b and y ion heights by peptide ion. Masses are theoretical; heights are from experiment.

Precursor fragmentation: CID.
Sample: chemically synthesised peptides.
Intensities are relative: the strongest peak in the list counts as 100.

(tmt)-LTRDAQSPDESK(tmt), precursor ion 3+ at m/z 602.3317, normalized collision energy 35
232.158 (4) [y2^2]
300.705 (6) [b3^2]
343.254 (6) [b1]
358.219 (35) [b4^2]
376.276 (20) [y1]
393.737 (10) [b5^2]
402.719 (16) [y5^2]
444.302 (14) [b2]
446.235 (6) [y6^2]
457.766 (18) [b6^2]
463.308 (27) [y2]
501.283 (31) [b7^2]
510.264 (8) [y7^2]
545.783 (6) [y8^2]
549.809 (18) [b8^2]
592.350 (100) [y3]
607.322 (20) [b9^2]
671.844 (18) [b10^2]
681.347 (8) [y10^2]
707.377 (12) [y4]
715.430 (16) [b4]
731.870 (8) [y11^2]
786.467 (4) [b5]
804.430 (39) [y5]
891.462 (10) [y6]
914.526 (6) [b6]
1001.558 (8) [b7]
1090.558 (10) [y8]

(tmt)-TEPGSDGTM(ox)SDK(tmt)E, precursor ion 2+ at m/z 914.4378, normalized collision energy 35
460.260 (43) [b2]
505.318 (71) [y2]
506.745 (21) [y7^2]
684.811 (7) [y11^2]
816.394 (100) [b6]
840.911 (21) [b12^2]
873.415 (64) [b7]
1012.482 (50) [y7]
1323.557 (29) [b11]
1368.615 (29) [y11]

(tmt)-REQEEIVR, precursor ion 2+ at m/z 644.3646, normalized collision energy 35
386.271 (35) [b1]
387.271 (70) [y3]
451.733 (35) [y7^2]
507.775 (40) [b6^2]
515.314 (40) [b2]
516.314 (95) [y4]
557.309 (100) [b7^2]
772.415 (70) [b4]
773.415 (40) [y6]
901.458 (60) [b5]
902.458 (80) [y7]
1014.542 (20) [b6]
1113.610 (70) [b7]

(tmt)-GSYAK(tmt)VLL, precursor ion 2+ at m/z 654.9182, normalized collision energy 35
287.192 (4) [b1]
374.224 (7) [b2]
483.295 (47) [b5^2]
511.826 (1) [y7^2]
532.829 (90) [b6^2]
537.287 (9) [b3]
589.371 (100) [b7^2]
608.324 (9) [b4]
701.512 (9) [y4]
772.549 (10) [y5]
935.613 (8) [y6]
965.582 (2) [b5]
1022.645 (10) [y7]
1064.651 (1) [b6]